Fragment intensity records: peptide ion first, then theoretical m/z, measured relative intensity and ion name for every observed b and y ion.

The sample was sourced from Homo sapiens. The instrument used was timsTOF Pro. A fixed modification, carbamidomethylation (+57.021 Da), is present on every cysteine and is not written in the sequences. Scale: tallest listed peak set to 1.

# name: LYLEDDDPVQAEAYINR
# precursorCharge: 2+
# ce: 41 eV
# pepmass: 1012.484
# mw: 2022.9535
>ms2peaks
289.162	0.554 <y2>
402.246	0.289 <y3>
565.309	0.397 <y4>
636.346	0.274 <y5>
749.335	0.382 <b6>
765.389	0.515 <y6>
836.426	0.235 <y7>
864.362	0.314 <b7>
961.415	0.338 <b8>
964.485	1.000 <y8>
1160.606	0.240 <y10>
1188.542	0.304 <b10>
1459.659	0.118 <b13>
1505.687	0.294 <y13>

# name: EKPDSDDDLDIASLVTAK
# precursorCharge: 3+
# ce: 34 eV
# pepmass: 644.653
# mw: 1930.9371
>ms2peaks
319.198	0.692 <y3>
418.266	0.406 <y4>
531.350	0.474 <y5>
618.382	0.609 <y6>
689.419	1.000 <y7>
802.503	0.812 <y8>
837.907	0.752 <y16²⁺>
902.337	0.293 <b8>
917.530	0.436 <y9>
1015.421	0.368 <b9>
1130.448	0.805 <b10>

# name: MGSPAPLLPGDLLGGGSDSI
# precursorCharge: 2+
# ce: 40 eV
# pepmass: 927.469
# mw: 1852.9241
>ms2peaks
444.191	0.638 <b5>
535.236	0.387 <y6>
541.244	0.211 <b6>
592.257	0.482 <y7>
654.328	0.292 <b7>
705.341	0.719 <y8>
767.412	1.000 <b8>
990.474	0.502 <y11>
1036.513	0.095 <b11>
1087.527	0.593 <y12>
1200.611	0.382 <y13>
1262.681	0.427 <b13>
1319.703	0.352 <b14>
1433.746	0.136 <b16>